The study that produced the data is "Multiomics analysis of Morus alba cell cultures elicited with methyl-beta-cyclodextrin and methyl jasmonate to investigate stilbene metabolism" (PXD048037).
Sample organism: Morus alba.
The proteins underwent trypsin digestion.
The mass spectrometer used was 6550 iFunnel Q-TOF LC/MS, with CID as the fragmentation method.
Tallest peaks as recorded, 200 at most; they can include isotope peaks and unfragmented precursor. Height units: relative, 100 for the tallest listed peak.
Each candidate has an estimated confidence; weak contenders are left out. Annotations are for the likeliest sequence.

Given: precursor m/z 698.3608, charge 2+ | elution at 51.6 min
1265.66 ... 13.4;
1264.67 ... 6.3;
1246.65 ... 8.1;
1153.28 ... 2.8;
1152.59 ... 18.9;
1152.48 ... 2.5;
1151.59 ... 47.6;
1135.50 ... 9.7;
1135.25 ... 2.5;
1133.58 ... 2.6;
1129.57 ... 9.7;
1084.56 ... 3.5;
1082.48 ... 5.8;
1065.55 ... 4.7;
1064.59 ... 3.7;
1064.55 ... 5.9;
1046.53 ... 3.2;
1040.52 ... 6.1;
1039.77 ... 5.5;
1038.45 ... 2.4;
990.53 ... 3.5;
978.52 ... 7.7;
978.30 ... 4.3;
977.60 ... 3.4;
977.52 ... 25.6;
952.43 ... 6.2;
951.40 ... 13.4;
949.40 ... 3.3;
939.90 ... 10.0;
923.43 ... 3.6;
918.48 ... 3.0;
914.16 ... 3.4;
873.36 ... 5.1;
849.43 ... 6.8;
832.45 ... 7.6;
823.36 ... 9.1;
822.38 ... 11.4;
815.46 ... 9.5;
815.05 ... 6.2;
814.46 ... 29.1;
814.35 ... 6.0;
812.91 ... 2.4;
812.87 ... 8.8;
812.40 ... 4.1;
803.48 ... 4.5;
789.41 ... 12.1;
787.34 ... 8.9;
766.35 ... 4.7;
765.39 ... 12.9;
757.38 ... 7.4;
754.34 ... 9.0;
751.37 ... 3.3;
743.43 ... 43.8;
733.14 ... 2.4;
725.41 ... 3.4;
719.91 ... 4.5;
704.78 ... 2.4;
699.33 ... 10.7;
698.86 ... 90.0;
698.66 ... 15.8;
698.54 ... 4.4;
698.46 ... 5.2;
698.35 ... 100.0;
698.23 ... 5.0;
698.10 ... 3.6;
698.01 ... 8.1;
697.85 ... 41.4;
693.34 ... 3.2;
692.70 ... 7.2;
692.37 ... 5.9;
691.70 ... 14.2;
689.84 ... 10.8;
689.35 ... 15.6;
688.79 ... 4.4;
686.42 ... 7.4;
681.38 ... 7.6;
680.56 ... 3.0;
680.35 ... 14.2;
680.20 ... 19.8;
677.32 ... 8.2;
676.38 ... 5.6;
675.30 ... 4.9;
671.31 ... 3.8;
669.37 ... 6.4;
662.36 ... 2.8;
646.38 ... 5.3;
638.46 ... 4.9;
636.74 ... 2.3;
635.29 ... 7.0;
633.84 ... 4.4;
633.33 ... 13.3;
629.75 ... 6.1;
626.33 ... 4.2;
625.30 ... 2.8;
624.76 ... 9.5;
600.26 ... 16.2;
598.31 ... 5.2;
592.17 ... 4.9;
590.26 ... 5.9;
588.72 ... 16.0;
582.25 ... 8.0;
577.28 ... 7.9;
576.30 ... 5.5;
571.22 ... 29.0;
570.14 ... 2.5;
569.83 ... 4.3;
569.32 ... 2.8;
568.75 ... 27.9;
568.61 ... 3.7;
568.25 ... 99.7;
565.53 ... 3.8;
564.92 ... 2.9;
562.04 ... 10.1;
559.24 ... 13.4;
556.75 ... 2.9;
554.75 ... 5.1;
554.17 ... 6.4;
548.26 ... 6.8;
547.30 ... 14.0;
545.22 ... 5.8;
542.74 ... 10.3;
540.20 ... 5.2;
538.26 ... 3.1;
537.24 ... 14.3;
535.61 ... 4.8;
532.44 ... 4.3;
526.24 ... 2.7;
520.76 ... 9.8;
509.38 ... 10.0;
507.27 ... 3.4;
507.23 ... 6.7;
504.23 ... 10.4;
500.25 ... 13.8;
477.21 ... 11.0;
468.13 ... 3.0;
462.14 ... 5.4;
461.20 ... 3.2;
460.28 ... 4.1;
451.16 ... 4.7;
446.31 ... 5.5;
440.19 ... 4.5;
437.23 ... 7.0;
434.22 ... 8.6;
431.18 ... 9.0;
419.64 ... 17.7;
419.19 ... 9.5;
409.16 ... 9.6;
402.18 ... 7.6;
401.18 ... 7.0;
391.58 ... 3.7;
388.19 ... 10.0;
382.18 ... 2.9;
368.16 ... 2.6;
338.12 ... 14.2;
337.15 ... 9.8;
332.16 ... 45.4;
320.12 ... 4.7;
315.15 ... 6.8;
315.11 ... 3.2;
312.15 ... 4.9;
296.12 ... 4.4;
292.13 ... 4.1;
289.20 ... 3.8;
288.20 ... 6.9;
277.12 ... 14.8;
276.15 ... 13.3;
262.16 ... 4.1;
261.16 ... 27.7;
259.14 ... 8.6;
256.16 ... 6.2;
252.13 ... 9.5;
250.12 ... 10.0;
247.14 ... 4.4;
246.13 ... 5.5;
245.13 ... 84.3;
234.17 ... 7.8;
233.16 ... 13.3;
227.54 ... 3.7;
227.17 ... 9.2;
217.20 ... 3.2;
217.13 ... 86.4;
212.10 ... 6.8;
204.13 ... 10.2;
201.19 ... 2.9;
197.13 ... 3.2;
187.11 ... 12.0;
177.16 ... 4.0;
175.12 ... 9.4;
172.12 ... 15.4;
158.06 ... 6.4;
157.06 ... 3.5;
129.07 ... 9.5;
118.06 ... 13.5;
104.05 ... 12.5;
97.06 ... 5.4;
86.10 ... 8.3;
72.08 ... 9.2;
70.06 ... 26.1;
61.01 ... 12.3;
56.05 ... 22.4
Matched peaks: 70.06 immonium P, 72.08 immonium V, 86.10 immonium L/I, 104.05 immonium M, 217.13 a2, 245.13 b2, 246.13 b2 13C, 276.15 y2, 332.16 b3, 401.18 b4-H2O, 419.19 b4, 434.22 y4, 547.30 y5, 576.30 y11++, 582.25 b5, 635.29 b6-H2O, 646.38 y6, 689.35 parent-H2O++, 689.84 parent-H2O++ 13C, 725.41 y7-H2O, 743.43 y7, 814.46 y8, 815.46 y8 13C, 849.43 b8, 977.52 y9, 1046.53 y10-H2O, 1064.55 y10, 1065.55 y10 13C, 1133.58 y11-H2O, 1151.59 y11, 1152.59 y11 13C, 1246.65 y12-H2O, 1264.67 y12
Peptide: MLSSYAPVISAEK
Confidence: 0.99
Precursor mass error: -3.2 ppm; Bonds covered: 10 of 12; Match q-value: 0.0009; Neutral mass: 1394.707 Da; Order taken from the database: S10-A11, E12-K13